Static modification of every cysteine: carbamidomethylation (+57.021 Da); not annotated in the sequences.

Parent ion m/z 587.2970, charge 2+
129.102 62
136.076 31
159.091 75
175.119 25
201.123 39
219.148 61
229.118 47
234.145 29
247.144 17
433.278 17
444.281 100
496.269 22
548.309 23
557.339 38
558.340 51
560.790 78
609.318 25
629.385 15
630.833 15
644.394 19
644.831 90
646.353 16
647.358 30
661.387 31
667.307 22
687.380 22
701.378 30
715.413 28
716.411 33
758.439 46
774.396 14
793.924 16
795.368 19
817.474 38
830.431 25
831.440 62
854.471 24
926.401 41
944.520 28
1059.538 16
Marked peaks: 234.145 is y2; 444.281 is y4; 644.394 is y6; 758.439 is y7; 944.520 is y8; 129.102 is y1-H2O; 159.091 is imm W
Possible identities: {"DGGWNTVPISK": 0.99}
Molecular formula: C52H80N14O17 | Monoisotopic mass: 1172.5826 Da | Matched intensity: 25% | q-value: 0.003 | Observed mass: 1172.579 Da

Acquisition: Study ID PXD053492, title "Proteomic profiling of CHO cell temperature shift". Sample species: Cricetulus griseus. Conditions of this sample: strain: CHO-K1 (monoclonal antibody producing); material: cells; medium: SFM-II; treatment: 37 °C (no shift). Protease used: trypsin. The fragmentation method was HCD, and the measurements were made on Orbitrap Eclipse.